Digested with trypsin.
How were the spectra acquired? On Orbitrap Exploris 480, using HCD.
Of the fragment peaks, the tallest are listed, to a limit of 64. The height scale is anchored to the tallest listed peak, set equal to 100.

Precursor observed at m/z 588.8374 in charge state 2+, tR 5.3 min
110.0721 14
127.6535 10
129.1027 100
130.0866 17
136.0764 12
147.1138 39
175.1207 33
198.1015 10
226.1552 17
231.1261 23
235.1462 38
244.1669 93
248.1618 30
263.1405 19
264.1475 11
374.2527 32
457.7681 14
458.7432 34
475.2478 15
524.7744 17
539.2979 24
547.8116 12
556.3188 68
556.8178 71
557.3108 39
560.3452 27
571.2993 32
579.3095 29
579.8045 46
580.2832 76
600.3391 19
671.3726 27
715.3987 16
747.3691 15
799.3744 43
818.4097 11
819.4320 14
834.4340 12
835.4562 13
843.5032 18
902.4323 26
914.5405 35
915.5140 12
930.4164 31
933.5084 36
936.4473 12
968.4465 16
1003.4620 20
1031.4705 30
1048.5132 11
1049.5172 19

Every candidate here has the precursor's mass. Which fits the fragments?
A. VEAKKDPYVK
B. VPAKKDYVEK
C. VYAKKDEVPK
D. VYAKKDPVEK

Answer: C
Matches among the b and y ions: 3 for A, 2 for B, 10 for C and 7 for D.

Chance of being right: 99%
Annotation: {"129.1027": "y1-H2O", "130.0866": "y1-NH3", "136.0764": "imm. Y", "147.1138": "y1", "226.1552": "y2-H2O", "235.1462": "a2", "244.1669": "y2", "263.1405": "b2", "457.7681": "y8++", "458.7432": "b8-NH3++", "539.2979": "y9++", "715.3987": "y6", "834.4340": "b7", "843.5032": "y7", "914.5405": "y8", "915.5140": "b8-H2O", "933.5084": "b8"}